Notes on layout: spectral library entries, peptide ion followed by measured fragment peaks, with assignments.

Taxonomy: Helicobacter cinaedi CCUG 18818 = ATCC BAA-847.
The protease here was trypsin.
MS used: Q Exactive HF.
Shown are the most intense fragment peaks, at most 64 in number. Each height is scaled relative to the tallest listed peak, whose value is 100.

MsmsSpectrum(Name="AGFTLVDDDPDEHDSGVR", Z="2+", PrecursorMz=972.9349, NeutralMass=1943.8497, peak_list=[(120.081, 26, "immonium F"), (175.119, 8, "y1"), (185.165, 3), (187.144, 7, "TL-CO internal"), (197.128, 4, "TL-H2O internal"), (215.139, 9, "TL internal"), (221.128, 3, "FT-CO internal"), (231.113, 8, "FT-H2O internal"), (249.123, 5, "FT internal"), (276.134, 11, "b3"), (288.135, 9, "GFT-H2O internal"), (299.174, 3), (304.006, 2), (306.145, 7, "GFT internal"), (317.186, 4), (325.187, 7), (331.176, 2), (331.215, 3), (332.162, 3), (343.199, 2), (344.197, 8), (349.187, 4, "a4"), (359.171, 26, "b4-H2O"), (370.212, 2), (377.182, 20, "b4"), (401.217, 6, "y4-NH3"), (413.218, 3), (418.241, 37, "y4"), (424.254, 3), (427.237, 7), (444.263, 11), (445.159, 2, "VDDD internal"), (445.249, 8), (446.243, 3), (462.271, 12, "a5"), (472.255, 21, "b5-H2O"), (490.266, 14, "b5"), (506.228, 8, "y9^2"), (526.302, 3), (533.268, 9, "y5"), (561.339, 3, "a6"), (563.742, 2, "y10^2"), (571.324, 4, "b6-H2O"), (589.330, 3, "b6"), (594.214, 3, "PDEHD internal"), (607.390, 3), (670.329, 16, "y6"), (678.766, 3, "y12^2"), (728.304, 5, "y13^2"), (784.840, 3, "y14^2"), (799.368, 26, "y7"), (835.376, 4, "y15^2"), (914.397, 4, "y8"), (993.439, 4, "y9-H2O"), (994.430, 4, "y9-NH3"), (1011.449, 100, "y9"), (1126.476, 17, "y10"), (1161.646, 7), (1241.504, 16, "y11"), (1339.493, 3, "y12-NH3"), (1356.530, 41, "y12"), (1455.599, 26, "y13"), (1457.577, 4), (1568.681, 6, "y14")])
Estimated probability: 99%

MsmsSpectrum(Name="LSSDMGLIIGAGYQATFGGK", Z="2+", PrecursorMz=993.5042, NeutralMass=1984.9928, peak_list=[(129.102, 11, "y1-H2O"), (136.076, 9, "immonium Y"), (147.113, 8, "y1"), (159.092, 6), (199.181, 11, "LI-CO internal"), (201.123, 12, "b2"), (204.134, 9, "y2"), (227.175, 11, "LI internal"), (244.093, 5), (261.156, 22, "y3"), (270.145, 6, "b3-H2O"), (284.196, 9, "GLI internal"), (290.098, 10, "SSD internal"), (302.153, 18, "MGL internal"), (303.996, 8), (304.040, 8), (304.096, 9, "DMG internal"), (349.150, 6, "GYQ internal"), (357.250, 5), (358.163, 5), (373.119, 5), (385.174, 7, "b4-H2O"), (387.244, 6), (403.179, 13, "b4"), (408.225, 28, "y4"), (415.237, 6, "MGLI internal"), (417.181, 9, "DMGL internal"), (458.220, 11), (460.148, 9), (471.248, 6), (478.158, 6), (486.203, 6), (504.210, 12), (509.272, 31, "y5"), (530.265, 11), (546.221, 11), (555.224, 10), (563.245, 6, "a6"), (573.229, 21, "b6-H2O"), (580.311, 32, "y6"), (591.243, 28, "b6"), (617.296, 9), (631.283, 6), (650.301, 8), (659.309, 14), (668.310, 11), (676.332, 14, "a7"), (686.314, 21, "b7-H2O"), (691.343, 9, "y7-NH3"), (704.327, 29, "b7"), (708.364, 10, "y7"), (778.355, 5), (799.396, 6, "b8-H2O"), (817.416, 10, "b8"), (871.428, 8, "y8"), (928.454, 28, "y9"), (999.483, 22, "y10"), (1038.499, 6, "y11-H2O"), (1056.510, 100, "y11"), (1078.457, 5), (1169.593, 71, "y12"), (1282.668, 35, "y13"), (1395.758, 6, "y14"), (1452.780, 17, "y15")])
Estimated probability: 99%